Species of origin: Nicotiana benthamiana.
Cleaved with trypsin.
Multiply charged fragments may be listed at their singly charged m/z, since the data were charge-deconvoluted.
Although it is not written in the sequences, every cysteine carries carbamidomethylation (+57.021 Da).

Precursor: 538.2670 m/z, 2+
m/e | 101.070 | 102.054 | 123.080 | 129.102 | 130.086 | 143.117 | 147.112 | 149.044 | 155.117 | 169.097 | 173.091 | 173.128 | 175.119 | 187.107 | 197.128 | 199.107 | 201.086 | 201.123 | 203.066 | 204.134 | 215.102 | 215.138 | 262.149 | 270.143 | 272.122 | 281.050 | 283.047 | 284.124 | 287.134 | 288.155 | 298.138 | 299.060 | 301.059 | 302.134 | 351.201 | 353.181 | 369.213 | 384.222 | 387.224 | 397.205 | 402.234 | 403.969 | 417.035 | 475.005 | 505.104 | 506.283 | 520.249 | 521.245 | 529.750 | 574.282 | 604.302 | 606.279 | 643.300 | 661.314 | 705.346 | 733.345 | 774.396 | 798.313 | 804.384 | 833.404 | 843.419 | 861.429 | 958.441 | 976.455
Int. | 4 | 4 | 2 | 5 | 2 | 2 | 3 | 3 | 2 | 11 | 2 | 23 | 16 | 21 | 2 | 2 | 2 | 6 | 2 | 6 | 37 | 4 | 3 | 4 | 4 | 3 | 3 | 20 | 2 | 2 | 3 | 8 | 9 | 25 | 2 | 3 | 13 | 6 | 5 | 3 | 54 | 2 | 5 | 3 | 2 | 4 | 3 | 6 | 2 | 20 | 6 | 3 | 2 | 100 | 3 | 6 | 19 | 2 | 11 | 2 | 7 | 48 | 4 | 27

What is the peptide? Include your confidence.
1. VDSISGDPTGK - high, 99%

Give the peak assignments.
129.102 y1-H2O | 130.086 y1-NH3 | 147.112 y1 | 173.128 SI-CO internal | 187.107 a2 | 199.107 PT internal | 201.123 SI internal | 203.066 DS internal | 204.134 y2 | 215.102 b2 | 284.124 b3-H2O | 288.155 y3-NH3 | 302.134 b3 | 384.222 y4-H2O | 397.205 b4-H2O | 402.234 y4 | 529.750 parent-NH3++ | 574.282 y6 | 643.300 y7-H2O | 661.314 y7 | 774.396 y8 | 843.419 y9-H2O | 861.429 y9 | 958.441 y10-H2O | 976.455 y10

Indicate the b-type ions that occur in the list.
b2 and b3.

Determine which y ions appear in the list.
y1, y2, y4, y6, y7, y8, y9 and y10.

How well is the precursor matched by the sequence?
Calculated m/z: 538.2669; error: +0.1 ppm.